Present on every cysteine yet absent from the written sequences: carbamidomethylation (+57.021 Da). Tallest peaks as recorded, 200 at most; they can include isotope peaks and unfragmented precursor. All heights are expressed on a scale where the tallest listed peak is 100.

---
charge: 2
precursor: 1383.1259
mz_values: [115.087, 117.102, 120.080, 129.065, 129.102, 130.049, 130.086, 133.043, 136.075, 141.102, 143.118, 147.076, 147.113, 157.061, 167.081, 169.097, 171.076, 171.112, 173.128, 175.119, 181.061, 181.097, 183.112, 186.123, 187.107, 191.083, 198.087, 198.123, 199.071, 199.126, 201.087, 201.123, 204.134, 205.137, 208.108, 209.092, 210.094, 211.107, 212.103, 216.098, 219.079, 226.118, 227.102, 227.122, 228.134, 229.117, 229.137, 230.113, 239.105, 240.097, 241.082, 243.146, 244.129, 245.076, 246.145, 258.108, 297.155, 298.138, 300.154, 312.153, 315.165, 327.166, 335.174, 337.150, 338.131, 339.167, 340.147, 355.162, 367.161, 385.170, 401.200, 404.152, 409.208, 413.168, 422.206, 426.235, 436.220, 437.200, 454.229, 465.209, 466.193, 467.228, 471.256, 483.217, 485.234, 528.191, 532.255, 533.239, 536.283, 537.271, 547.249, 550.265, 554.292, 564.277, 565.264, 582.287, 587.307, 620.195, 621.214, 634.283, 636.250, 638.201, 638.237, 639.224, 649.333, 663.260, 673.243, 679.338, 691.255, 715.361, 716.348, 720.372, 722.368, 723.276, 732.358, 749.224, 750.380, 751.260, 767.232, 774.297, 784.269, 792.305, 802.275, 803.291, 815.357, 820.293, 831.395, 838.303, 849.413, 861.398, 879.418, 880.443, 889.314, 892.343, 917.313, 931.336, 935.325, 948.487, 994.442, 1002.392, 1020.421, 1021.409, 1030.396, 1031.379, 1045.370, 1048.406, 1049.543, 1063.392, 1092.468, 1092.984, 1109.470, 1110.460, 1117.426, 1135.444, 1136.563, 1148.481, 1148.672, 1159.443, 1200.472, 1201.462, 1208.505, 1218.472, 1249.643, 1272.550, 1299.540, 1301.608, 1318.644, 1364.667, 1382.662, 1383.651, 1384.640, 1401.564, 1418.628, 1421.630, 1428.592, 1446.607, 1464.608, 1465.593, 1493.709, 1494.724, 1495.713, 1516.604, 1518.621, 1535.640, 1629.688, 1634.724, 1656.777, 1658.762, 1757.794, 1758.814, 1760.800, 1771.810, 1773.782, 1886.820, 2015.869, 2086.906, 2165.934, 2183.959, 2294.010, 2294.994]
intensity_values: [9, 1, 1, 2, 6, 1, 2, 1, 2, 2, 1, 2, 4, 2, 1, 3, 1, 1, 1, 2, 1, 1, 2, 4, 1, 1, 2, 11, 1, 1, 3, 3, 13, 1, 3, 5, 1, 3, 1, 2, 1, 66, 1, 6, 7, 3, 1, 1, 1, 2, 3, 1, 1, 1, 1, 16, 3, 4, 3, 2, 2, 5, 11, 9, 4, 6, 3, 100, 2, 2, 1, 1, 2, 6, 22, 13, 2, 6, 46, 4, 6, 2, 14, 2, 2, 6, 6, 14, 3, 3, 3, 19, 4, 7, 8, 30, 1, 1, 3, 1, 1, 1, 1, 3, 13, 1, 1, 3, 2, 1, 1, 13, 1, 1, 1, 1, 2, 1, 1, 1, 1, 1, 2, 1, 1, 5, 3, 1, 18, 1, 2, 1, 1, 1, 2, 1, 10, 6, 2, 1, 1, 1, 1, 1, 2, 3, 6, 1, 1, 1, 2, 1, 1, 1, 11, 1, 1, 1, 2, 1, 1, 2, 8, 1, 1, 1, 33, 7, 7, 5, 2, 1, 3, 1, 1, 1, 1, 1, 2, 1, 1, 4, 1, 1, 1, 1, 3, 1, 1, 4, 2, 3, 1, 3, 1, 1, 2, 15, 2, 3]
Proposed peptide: PQEVQPAEDDYEDLSTVEAVQSMGK
Reliability: 0.99
Lower-ranked matches: nothing close
PTMs: none | Monoisotopic mass: 2764.2385 Da | Precursor error: -0.5 ppm | Matched intensity: 74% | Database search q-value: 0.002 | Precursor neutral mass: 2764.237 Da | Residues whose order the peaks leave open: P1-Q2, S15-T16
Marked peaks: 129.10 y1-H2O | 130.09 y1-NH3 | 136.08 immonium Y | 141.10 internal PA-CO | 143.12 internal AV-CO | 147.11 y1 | 169.10 internal PA | 171.11 internal AV | 173.13 internal LS-CO | 183.11 internal LS-H2O | 186.12 y2-H2O | 187.11 y2-NH3 | 191.08 internal SM-CO | 198.09 internal QS-H2O | 198.12 a2 | 199.13 a2 13C | 201.09 internal AE | 201.12 internal LS | 204.13 y2 | 205.14 y2 13C | 208.11 b2-H2O | 209.09 b2-NH3 | 210.09 b2-NH3 13C | 211.11 internal EV-H2O | 216.10 internal QS | 219.08 internal SM | 226.12 b2 | 227.12 b2 13C | 228.13 internal VQ | 229.12 internal EV | 229.14 internal VQ 13C | 230.11 internal QE-CO | 240.10 internal QE-H2O | 245.08 internal ED | 258.11 internal QE | 297.16 internal QPA | 298.14 internal PAE | 300.15 internal VEA | 315.17 internal VQS | 327.17 a3 | 335.17 y3 | 337.15 b3-H2O | 338.13 b3-NH3 | 355.16 b3 | 401.20 internal TVEA | 413.17 internal PAED | 422.21 y4 | 426.24 a4 | 436.22 b4-H2O | 437.20 b4-NH3 | 454.23 b4 | 485.23 internal QEVQ | 528.19 internal PAEDD | 532.26 y5-H2O | 533.24 y5-NH3 | 550.27 y5 | 554.29 a5 | 564.28 b5-H2O | 565.26 b5-NH3 | 582.29 b5 | 649.33 y6 | 679.34 b6 | 691.26 internal PAEDDY | 720.37 y7 | 750.38 b7 | 831.40 y8-H2O | 849.41 y8 | 879.42 b8 | 948.49 y9 | 994.44 b9 | 1109.47 b10 | 1136.56 y11 | 1249.64 y12 | 1364.67 y13 | 1493.71 y14 | 1494.72 y14 13C | 1516.60 b13 | 1629.69 b14 | 1656.78 y15 | 1771.81 y16 | 1886.82 y17 | 2015.87 y18 | 2086.91 y19 | 2165.93 y20-H2O | 2183.96 y20 | 2294.01 y21-H2O | 2294.99 y21-NH3

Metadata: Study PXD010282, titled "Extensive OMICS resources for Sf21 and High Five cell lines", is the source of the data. The study's record names Spodoptera frugiperda and Trichoplusia ni. Conditions of this sample: strain: Sf21; material: cells; extract: tryptic peptides, high pH reversed-phase prefractionated; method: MaxQuant Andromeda peak list, HCD FTMS. For digestion, trypsin was used. Fragments with a clear isotope pattern were recalculated as singly charged ions.